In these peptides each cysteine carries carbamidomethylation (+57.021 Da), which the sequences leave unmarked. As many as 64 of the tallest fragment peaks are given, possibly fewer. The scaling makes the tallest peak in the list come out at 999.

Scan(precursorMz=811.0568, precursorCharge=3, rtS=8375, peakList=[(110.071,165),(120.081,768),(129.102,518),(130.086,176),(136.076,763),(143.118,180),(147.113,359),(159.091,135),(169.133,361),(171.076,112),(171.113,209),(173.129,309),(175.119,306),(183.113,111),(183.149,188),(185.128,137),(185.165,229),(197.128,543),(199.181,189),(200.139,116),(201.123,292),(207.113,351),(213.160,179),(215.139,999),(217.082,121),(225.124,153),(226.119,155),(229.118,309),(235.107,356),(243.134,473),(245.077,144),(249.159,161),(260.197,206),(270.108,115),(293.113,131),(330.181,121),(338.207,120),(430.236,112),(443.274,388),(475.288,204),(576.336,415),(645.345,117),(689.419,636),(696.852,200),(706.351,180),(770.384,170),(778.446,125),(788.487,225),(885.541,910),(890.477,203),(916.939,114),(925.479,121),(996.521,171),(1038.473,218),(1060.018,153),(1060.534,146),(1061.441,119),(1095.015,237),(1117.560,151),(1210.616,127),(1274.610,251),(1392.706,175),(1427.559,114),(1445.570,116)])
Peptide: none found

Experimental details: Experimental condition: organism: microbial mat metagenome (Epsilon- and Gammaproteobacteria); material: filamentous microbial biofilm; setting: shallow-water marine gas vent, about 3 m depth; extract: total protein, Laemmli buffer and urea, in-gel trypsin digest; method: label-free nanoLC-MS/MS, C18, Q Exactive HF, data-dependent acquisition. The enzyme used for digestion was trypsin.